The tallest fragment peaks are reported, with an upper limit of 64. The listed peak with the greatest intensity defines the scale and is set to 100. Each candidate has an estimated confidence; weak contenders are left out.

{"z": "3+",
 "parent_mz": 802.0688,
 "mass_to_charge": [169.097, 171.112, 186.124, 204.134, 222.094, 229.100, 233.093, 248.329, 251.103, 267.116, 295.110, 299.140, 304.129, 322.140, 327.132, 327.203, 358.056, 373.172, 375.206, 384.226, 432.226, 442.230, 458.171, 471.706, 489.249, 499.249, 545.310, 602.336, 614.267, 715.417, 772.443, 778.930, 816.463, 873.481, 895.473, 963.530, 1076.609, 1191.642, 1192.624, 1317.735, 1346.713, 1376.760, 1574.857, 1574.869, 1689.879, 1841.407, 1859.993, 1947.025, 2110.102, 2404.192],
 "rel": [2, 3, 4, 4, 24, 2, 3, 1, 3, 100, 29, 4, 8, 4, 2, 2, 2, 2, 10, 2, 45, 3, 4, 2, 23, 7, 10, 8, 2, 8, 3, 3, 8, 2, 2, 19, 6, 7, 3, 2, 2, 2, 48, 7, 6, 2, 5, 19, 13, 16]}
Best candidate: MYYSAVEPTK[Carbamyl]DIFTGLIGPMK (more likely than not)
Precursor neutral mass: 2403.185 Da
Assigned peaks: 171.11 is int AV; 229.10 is int PM; 233.09 is int YS-H2O; 251.10 is int YS; 267.12 is a2; 295.11 is b2; 299.14 is int YY-CO; 304.13 is int YSA-H2O; 322.14 is int YSA; 327.13 is int YY; 375.21 is y3; 432.23 is y4; 458.17 is b3; 499.25 is int EPTK[Carbamyl]; 545.31 is y5; 715.42 is y7; 816.46 is y8; 963.53 is y9; 1076.61 is y10; 1191.64 is y11; 1689.88 is y15; 1859.99 is y17; 1947.03 is y18; 2110.10 is y19; 2404.19 is prec

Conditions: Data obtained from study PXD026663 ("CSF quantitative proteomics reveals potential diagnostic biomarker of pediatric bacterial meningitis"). Sample from Homo sapiens. Conditions of this sample: material: cerebrospinal fluid. The proteins were cleaved with trypsin. For these measurements the instrument was Q Exactive. Charge deconvolution was applied to those fragments whose charge was readable.